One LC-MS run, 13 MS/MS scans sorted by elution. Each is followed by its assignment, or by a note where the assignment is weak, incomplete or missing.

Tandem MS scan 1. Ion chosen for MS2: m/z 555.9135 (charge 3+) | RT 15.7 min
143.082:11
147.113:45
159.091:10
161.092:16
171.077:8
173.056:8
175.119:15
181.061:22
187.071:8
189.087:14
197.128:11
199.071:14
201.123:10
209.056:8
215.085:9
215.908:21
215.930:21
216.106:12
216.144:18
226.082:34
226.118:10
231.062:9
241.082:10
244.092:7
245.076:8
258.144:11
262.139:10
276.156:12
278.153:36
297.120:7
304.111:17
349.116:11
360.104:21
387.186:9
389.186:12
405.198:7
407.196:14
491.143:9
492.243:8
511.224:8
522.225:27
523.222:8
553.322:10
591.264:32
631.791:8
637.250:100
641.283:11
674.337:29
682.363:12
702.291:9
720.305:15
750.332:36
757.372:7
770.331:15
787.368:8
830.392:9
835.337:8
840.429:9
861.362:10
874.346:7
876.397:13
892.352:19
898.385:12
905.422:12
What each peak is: 147.113 [y1], 226.082 [b2-H2O], 244.092 [b2], 278.153 [y2], 297.120 [b3-H2O], 360.104 [int N(+0.98)DE], 389.186 [y3-H2O], 407.196 [y3], 491.143 [int N(+0.98)DEM], 522.225 [y4], 637.250 [y5], 641.283 [b6-H2O], 750.332 [y6], 770.331 [b7-H2O], 861.362 [y7-NH3], 898.385 [b8-H2O]
Potential peptides:
#1 ENADKTEQIN(+0.98)DEMK - firm
Bonds covered: 7 of 13 | Protein's organism: Bos taurus

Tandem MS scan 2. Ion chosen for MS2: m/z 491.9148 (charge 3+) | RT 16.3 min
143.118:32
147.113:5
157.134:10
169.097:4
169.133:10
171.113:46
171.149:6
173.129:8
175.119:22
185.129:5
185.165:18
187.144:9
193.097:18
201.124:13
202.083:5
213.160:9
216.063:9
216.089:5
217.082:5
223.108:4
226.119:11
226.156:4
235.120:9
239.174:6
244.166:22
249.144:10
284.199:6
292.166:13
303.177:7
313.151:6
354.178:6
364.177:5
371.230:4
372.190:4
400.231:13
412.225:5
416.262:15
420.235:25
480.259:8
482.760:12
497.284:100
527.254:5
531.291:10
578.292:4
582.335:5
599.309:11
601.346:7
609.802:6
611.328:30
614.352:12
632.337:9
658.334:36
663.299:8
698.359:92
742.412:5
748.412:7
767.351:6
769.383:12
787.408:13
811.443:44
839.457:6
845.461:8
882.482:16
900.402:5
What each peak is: 175.119 [y1], 303.177 [y2], 372.190 [y6-H2O²⁺], 416.262 [y3], 527.254 [b4], 531.291 [y4], 609.802 [y10²⁺], 632.337 [y5], 658.334 [y11²⁺]
Potential peptides:
#1 (+57.02)-TPDRVSETDIQR - tentative

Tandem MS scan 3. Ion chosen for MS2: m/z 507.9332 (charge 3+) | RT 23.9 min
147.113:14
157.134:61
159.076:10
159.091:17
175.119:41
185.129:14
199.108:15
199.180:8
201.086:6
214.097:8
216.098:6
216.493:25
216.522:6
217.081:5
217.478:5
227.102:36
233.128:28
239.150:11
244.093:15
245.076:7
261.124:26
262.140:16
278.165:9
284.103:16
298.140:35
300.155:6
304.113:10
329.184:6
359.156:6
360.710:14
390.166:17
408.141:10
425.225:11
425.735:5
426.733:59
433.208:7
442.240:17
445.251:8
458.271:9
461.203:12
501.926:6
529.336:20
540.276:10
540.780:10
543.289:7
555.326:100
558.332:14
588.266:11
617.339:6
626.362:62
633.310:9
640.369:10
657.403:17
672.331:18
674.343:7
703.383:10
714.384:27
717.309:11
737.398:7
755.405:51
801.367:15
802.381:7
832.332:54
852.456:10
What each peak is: 175.119 [y1], 239.150 [b2-NH3], 360.710 [y5²⁺], 442.240 [b4], 501.926 [parent-NH3³⁺], 540.276 [y8²⁺], 540.780 [y8²⁺ iso1], 543.289 [b5], 633.310 [y10²⁺], 672.331 [b6], 703.383 [y5-NH3], 801.367 [b7]
Potential peptides:
#1 VRADTEEFIRER isolated at M+1 - firm
Bonds covered: 6 of 11

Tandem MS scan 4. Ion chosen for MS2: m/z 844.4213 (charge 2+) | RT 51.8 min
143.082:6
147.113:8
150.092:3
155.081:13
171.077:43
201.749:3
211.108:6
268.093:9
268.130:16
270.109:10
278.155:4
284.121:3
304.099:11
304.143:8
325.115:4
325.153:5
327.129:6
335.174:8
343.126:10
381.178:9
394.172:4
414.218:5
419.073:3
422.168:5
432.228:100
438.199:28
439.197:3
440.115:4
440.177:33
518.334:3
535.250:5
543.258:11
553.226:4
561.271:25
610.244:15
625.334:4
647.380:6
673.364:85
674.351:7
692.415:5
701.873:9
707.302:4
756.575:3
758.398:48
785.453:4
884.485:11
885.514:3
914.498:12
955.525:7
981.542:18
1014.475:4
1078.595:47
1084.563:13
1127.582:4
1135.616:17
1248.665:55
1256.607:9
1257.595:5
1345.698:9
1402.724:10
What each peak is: 143.082 [int P(+15.99)G-CO], 147.113 [y1], 155.081 [int GP], 171.077 [int P(+15.99)G], 211.108 [int PP(+15.99)], 268.093 [b3-H2O], 268.130 [int P(+15.99)GP], 278.155 [y2], 284.121 [int EPG], 325.115 [b4-H2O], 325.153 [int GPP(+15.99)G], 335.174 [y3], 343.126 [b4], 381.178 [int P(+15.99)GPP(+15.99)], 414.218 [y4-H2O], 422.168 [b5-H2O], 432.228 [y4], 438.199 [int P(+15.99)GPP(+15.99)G], 440.177 [b5], 518.334 [int PPPLI], 535.250 [int P(+15.99)GPP(+15.99)GP], 543.258 [y5-H2O], 553.226 [b6], 561.271 [y5], 610.244 [b7], 647.380 [int PPPLIE], 673.364 [y13²⁺], 674.351 [y6], 701.873 [y14²⁺], 707.302 [b8], 758.398 [y15²⁺], 884.485 [y8], 981.542 [y9], 1014.475 [b11], 1078.595 [y10], 1127.582 [b12], 1135.616 [y11], 1248.665 [y12], 1256.607 [b13], 1345.698 [y13], 1402.724 [y14]
Potential peptides:
#1 GDP(+15.99)GPP(+15.99)GPPPLIEPGMK - good
Bonds covered: 14 of 16 | Protein's organism: Bos taurus

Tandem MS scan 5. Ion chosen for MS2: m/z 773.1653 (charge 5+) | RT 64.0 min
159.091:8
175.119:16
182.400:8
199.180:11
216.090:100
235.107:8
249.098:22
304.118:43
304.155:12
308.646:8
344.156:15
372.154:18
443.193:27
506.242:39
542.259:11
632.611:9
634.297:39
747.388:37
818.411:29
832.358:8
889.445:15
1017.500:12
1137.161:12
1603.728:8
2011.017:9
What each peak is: 159.091 [imm W], 175.119 [y1], 308.646 [y5-H2O²⁺], 506.242 [y4], 634.297 [y5], 747.388 [y6], 818.411 [y7], 889.445 [y8], 1017.500 [y9]
Potential peptides:
#1 EPPRAGDRESEWLEEQQGRPFC(+57.02)STQAALQAMER isolated at M+2 - tentative

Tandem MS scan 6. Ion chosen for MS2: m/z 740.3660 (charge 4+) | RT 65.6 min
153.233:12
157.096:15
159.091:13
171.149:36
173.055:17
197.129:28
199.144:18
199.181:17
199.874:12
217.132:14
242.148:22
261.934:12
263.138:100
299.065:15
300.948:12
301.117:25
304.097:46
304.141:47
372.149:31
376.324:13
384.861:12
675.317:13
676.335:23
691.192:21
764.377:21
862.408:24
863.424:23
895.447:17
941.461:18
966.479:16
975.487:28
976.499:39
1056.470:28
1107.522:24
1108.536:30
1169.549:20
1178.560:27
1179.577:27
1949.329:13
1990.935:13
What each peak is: 171.149 [a2], 199.144 [b2], 263.138 [y2], 675.317 [b21³⁺], 895.447 [y17²⁺], 1056.470 [b11], 1108.536 [b23-H2O²⁺], 1169.549 [b12]
Potential peptides:
#1 VVGGREN(+0.98)GGDNLPSPTGSGDRPLPDHIPF - tentative
#2 VVGGRENGGDN(+0.98)LPSPTGSGDRPLPDHIPF - speculative

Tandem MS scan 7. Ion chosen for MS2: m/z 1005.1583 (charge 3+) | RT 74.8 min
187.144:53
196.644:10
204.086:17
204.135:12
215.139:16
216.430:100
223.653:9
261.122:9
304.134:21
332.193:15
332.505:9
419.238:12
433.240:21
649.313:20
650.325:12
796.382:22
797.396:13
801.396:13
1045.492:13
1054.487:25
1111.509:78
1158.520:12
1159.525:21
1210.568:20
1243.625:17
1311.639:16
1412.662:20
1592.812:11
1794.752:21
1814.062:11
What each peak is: 419.238 [y3], 649.313 [b5-NH3], 801.396 [b14²⁺], 1054.487 [y9], 1111.509 [y10], 1210.568 [y11], 1311.639 [y12], 1412.662 [y13]
Potential peptides:
#1 HQFRPSFPASSPYVTTVGGTSFQN(+0.98)PFR - tentative
#2 HQFRPSFPASSPYVTTVGGTSFQ(+0.98)NPFR - speculative

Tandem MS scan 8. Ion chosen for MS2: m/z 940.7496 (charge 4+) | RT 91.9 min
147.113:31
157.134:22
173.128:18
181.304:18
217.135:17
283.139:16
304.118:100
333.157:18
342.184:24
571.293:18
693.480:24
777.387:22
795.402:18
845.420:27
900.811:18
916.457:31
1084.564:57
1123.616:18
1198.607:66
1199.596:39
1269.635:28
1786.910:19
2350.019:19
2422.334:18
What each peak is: 147.113 [y1], 283.139 [int AGGP], 571.293 [y11²⁺], 845.420 [y7], 916.457 [y8], 1084.564 [y10], 1198.607 [y12], 1269.635 [y13]
Potential peptides:
#1 QVHLVSPLTTYMVPRPEEVSLLAGGPAAQQIEAEK isolated at M+1 - tentative

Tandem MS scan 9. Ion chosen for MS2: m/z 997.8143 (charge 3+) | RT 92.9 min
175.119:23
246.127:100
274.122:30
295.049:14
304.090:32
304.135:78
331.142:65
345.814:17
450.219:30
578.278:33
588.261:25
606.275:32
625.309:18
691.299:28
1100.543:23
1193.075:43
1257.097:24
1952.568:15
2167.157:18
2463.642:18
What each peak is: 175.119 [y1], 246.127 [a2], 274.122 [b2], 331.142 [b3], 578.278 [a6], 588.261 [b6-H2O], 606.275 [b6], 1100.543 [y20-NH3²⁺], 1193.075 [y22²⁺], 1257.097 [y24²⁺]
Potential peptides:
#1 C(+57.02)LGFGAPAGPDAGREVFGTAYC(+57.02)TALYLR isolated at M+1 - tentative

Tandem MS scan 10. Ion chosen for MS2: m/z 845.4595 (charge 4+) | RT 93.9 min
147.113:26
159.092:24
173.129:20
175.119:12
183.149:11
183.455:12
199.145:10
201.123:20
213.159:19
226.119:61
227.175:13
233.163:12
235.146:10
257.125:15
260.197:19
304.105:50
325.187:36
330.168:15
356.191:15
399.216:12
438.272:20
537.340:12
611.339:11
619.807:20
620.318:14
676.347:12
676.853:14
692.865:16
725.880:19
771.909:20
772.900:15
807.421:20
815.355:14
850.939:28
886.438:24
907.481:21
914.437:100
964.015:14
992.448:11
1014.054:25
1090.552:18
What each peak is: 147.113 [y1], 226.119 [int AGP], 260.197 [y2], 325.187 [int VPQ], 438.272 [int PQVL], 537.340 [int PQVLV], 619.807 [b13²⁺], 676.347 [b14²⁺], 676.853 [b14²⁺ iso1], 725.880 [b15²⁺], 771.909 [y15²⁺], 807.421 [y16²⁺], 815.355 [b9], 850.939 [y17²⁺], 886.438 [a10], 907.481 [y18²⁺], 914.437 [b10], 964.015 [y19²⁺]
Potential peptides:
#1 AGGSRAEEGVPQVLVLISAGPSSDEIRDGVVALK isolated at M+2 - good
Bonds covered: 11 of 33 | Protein's organism: Bos taurus

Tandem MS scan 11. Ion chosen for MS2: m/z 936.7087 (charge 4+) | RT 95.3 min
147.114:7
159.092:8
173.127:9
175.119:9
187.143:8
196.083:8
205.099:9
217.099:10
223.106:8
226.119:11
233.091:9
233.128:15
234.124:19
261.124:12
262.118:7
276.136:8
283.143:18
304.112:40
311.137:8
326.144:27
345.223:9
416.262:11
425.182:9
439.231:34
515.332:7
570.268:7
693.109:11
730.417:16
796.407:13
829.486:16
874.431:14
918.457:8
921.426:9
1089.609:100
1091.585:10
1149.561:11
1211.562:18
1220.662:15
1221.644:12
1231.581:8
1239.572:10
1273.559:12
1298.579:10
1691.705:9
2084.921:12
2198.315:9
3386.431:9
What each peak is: 175.119 [y1], 283.143 [a2], 311.137 [b2], 326.144 [int PNN], 345.223 [y3], 416.262 [y4], 425.182 [b3], 439.231 [int IPNN], 515.332 [y5], 570.268 [int PNNLM], 730.417 [y7], 829.486 [y8], 1089.609 [y10], 1149.561 [y21²⁺], 1220.662 [y11], 2084.921 [b20]
Potential peptides:
#1 YFNPIGAHASGC(+57.02)IGEDPQGIPNNLMPYVSQVAIGR isolated at M+1 - good
Bonds covered: 12 of 34 | Protein's organism: Bos taurus

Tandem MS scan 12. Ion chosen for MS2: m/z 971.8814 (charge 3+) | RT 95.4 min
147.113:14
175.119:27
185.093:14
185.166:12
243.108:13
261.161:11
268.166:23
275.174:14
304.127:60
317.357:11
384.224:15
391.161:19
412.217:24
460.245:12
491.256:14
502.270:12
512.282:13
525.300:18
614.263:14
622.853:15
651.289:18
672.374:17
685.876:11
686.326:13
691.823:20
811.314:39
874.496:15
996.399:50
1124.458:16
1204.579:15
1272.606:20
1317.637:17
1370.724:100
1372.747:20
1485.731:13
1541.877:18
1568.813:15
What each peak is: 175.119 [y1], 268.166 [int VPA], 622.853 [b10²⁺], 672.374 [y6-H2O], 685.876 [y13²⁺], 874.496 [y8], 1370.724 [y13]
Potential peptides:
#1 YILRQETINLVVVPANVDIATTEALR isolated at M+2 - tentative

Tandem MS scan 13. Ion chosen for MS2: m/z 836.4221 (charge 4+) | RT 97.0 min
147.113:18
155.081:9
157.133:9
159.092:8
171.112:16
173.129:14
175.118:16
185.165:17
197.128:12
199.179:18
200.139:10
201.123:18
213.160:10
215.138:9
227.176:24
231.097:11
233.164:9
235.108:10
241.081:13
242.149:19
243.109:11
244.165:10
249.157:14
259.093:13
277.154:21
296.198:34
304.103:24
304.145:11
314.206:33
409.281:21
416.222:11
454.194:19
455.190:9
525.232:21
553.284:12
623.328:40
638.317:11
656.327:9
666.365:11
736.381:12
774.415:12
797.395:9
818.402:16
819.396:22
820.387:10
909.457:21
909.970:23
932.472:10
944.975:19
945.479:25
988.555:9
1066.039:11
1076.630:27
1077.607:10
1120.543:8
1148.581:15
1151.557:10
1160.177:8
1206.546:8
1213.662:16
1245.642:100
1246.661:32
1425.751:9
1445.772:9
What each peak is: 175.118 [y1], 231.097 [a2], 241.081 [b2-H2O], 242.149 [int GAI], 259.093 [b2], 296.198 [int SLL-H2O], 314.206 [int SLL], 416.222 [y4], 454.194 [b5-H2O], 525.232 [b6-H2O], 553.284 [y5], 638.317 [b7-H2O], 656.327 [b7], 666.365 [y6], 819.396 [b8], 909.457 [y17²⁺], 932.472 [b9], 944.975 [y18²⁺], 945.479 [y18²⁺ iso1], 1066.039 [y20²⁺], 1076.630 [y10], 1213.662 [y11], 1425.751 [y13]
Potential peptides:
#1 EEVGGAIYIFMNQAGTSFPDHPSLLLHGPSR isolated at M+2 - good
Bonds covered: 14 of 30 | Protein's organism: Bos taurus

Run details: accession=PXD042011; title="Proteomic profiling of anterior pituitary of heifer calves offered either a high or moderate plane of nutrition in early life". In terms of species, the sample is from Bos taurus. Sample details: material: anterior pituitary; time: 21 weeks of age. Enzymatic digestion was performed using trypsin. How were the spectra acquired? On Q Exactive HF, using HCD.